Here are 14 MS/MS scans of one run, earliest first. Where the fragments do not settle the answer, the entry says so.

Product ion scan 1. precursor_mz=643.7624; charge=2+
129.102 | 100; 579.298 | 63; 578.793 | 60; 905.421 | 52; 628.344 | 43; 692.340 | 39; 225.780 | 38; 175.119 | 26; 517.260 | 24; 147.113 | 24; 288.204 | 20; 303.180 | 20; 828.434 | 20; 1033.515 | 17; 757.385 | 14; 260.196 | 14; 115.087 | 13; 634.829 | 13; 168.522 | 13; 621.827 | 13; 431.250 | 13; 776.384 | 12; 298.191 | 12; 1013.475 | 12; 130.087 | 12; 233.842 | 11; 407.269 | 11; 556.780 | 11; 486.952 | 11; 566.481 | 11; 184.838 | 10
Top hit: no peptide assigned

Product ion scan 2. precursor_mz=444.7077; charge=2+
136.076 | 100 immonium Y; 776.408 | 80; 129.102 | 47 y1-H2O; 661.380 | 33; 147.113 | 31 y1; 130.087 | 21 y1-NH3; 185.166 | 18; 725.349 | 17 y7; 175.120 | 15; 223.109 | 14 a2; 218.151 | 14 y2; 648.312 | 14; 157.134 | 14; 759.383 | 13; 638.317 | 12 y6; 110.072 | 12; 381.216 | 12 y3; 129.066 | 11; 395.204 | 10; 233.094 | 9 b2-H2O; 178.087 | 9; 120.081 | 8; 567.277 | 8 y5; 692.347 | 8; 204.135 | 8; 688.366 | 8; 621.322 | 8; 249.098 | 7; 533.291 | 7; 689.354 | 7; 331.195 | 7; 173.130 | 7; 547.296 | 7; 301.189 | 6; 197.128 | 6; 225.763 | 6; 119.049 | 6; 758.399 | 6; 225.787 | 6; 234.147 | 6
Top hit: YSAADYAK (prob. 0.95)
Modifications: none
Elemental formula: C40H57N9O14
Calculated mass: 887.4025 Da
Mass error: -1.9 ppm
Cleavages seen: 6 of 7
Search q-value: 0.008
Stretches of unproven order: A4-D5

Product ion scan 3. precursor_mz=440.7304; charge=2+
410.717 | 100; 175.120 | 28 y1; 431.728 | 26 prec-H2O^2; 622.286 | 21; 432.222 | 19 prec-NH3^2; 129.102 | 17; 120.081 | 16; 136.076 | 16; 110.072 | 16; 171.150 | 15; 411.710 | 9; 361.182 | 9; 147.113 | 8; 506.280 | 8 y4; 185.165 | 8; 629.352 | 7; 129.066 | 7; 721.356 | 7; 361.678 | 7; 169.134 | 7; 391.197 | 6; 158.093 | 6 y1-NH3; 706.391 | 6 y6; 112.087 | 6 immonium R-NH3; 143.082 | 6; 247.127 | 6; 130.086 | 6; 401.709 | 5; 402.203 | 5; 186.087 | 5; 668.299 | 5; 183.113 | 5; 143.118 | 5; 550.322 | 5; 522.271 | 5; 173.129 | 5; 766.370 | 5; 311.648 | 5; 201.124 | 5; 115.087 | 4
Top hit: SSSLMISR (prob. 0.65)

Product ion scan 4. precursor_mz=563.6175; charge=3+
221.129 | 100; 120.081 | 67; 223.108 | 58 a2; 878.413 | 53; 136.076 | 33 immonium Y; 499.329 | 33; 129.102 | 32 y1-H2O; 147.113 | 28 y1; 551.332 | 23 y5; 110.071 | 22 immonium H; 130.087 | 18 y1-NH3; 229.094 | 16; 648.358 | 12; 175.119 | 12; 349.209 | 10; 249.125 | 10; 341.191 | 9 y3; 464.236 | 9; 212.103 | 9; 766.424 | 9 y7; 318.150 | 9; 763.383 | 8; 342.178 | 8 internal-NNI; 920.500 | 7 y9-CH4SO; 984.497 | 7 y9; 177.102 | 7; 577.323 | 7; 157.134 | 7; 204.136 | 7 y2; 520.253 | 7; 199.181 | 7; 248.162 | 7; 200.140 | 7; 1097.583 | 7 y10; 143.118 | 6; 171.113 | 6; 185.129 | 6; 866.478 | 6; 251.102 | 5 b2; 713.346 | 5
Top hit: SYNNILAM[Oxidation]SQPLHGK (prob. 0.98)
Modifications: oxidation on M8
Elemental formula: C73H117N21O23S
Calculated mass: 1687.8352 Da
Mass error: -2.7 ppm
Cleavages seen: 8 of 14
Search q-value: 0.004
Stretches of unproven order: S1-Y2, N3-I5, A7-M8, S9-Q10, P11-L12

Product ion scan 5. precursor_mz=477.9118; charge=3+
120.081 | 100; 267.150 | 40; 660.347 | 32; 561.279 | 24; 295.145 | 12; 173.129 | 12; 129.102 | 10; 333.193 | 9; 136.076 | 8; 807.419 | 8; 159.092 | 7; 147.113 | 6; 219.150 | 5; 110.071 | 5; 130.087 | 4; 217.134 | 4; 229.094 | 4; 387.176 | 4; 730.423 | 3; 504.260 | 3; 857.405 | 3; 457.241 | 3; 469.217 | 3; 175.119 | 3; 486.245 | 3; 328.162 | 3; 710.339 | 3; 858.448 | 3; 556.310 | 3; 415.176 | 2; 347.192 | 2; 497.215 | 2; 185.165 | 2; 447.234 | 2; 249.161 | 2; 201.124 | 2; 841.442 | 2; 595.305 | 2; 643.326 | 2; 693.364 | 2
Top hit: not identified

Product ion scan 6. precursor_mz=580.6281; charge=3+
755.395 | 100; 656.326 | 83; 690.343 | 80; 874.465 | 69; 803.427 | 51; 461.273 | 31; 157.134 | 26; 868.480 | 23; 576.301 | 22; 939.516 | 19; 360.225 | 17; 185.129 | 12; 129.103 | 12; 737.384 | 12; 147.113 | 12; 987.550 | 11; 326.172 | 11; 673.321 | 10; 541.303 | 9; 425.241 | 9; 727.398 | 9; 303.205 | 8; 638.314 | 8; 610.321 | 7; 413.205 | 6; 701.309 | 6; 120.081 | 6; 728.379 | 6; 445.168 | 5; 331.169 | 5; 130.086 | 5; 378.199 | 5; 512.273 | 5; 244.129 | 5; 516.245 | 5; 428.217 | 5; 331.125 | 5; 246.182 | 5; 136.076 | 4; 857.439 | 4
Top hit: unknown

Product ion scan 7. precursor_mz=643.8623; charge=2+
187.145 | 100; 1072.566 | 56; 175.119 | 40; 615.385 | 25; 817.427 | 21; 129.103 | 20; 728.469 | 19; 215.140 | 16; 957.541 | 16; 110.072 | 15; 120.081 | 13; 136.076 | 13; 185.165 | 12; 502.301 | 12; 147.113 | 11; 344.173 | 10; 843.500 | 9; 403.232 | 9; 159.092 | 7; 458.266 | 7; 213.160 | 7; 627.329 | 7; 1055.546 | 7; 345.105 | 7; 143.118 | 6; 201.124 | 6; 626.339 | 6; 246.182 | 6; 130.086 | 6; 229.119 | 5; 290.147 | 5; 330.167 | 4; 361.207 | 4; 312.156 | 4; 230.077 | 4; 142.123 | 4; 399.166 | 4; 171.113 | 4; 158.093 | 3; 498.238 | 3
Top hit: none found

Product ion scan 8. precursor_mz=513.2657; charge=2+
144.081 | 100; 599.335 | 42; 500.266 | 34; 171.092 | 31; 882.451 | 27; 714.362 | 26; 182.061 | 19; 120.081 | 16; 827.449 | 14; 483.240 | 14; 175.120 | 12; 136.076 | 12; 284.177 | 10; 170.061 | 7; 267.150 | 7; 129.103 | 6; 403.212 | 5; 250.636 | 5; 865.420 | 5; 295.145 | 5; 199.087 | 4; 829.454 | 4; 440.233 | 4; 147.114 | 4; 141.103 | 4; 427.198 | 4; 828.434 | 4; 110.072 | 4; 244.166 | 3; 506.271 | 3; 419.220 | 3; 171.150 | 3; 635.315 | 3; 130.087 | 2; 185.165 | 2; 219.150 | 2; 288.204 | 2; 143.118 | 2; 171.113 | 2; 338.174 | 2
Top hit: unidentified

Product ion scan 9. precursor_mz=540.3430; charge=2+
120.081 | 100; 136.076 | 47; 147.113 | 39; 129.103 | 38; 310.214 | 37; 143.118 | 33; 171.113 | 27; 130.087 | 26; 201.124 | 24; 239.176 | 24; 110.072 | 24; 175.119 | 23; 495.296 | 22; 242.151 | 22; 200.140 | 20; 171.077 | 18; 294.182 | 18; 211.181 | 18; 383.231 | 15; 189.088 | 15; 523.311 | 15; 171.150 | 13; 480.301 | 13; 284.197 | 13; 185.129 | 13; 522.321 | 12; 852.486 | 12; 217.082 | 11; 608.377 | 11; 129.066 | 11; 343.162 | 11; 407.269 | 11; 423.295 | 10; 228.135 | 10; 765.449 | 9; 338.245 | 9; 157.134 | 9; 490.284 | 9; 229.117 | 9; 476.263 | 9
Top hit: unassigned

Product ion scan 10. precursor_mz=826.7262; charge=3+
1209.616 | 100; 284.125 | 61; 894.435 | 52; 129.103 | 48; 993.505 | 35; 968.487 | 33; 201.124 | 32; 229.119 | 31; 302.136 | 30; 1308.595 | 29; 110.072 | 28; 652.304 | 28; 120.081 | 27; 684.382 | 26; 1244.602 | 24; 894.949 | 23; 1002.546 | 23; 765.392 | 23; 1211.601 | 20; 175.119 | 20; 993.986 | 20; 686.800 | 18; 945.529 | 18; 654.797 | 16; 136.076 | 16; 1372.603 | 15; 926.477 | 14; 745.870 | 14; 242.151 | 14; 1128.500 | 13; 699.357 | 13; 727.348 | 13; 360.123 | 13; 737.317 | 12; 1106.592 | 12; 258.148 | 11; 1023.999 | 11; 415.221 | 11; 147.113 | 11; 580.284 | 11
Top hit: unidentified

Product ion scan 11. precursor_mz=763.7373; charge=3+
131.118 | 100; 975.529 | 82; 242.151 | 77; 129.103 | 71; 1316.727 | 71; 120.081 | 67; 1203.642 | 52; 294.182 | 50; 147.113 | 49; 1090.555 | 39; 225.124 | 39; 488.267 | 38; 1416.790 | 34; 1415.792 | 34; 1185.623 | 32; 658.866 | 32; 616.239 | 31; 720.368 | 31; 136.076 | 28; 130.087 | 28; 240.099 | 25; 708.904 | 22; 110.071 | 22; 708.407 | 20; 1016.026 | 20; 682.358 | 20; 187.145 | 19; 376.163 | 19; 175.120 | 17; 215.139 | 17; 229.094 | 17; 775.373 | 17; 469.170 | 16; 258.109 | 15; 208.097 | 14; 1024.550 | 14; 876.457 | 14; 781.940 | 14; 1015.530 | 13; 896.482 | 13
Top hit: not identified

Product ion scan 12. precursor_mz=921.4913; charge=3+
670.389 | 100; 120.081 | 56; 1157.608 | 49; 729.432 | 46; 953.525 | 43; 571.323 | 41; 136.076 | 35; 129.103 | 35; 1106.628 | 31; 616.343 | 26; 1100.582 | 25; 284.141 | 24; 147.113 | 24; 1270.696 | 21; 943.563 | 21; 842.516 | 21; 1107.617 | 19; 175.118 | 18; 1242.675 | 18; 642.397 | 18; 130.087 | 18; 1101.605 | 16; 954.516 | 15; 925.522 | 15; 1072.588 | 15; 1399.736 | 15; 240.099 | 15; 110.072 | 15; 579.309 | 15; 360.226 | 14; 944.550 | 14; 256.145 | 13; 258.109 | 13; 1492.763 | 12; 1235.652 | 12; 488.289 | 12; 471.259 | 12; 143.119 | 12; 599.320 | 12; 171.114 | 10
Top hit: no reliable match

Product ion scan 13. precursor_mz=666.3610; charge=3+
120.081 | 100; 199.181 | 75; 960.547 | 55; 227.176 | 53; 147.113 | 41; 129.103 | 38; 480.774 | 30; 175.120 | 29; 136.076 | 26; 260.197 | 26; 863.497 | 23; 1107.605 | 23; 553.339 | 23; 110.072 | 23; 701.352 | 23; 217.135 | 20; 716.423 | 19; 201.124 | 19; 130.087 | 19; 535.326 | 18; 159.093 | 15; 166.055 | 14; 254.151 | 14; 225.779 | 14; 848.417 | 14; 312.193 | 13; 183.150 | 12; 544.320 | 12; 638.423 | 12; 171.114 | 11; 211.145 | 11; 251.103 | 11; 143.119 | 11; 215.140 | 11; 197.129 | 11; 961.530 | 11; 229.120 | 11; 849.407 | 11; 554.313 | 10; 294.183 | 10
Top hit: unidentified

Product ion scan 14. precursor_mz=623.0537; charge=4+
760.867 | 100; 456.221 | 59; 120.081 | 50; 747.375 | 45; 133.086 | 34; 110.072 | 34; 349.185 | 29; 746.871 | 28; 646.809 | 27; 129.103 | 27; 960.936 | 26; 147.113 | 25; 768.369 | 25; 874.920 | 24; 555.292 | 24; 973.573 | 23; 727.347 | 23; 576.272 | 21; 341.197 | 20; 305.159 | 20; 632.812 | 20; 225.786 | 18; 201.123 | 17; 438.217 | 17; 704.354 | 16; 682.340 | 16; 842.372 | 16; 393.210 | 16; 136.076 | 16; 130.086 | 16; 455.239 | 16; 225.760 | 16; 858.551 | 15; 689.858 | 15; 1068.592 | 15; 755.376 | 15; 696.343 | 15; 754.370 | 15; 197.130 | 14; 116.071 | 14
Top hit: no peptide assigned

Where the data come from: This sample is of Triticum aestivum origin. Conditions of this sample: material: protoplasts; genotype: transient expression of TaSGT1-GFP; treatment: bait TaSGT1-GFP; time: 16 h after transfection; extract: immunoprecipitation eluate. The digestion used trypsin. Fragmentation type: HCD.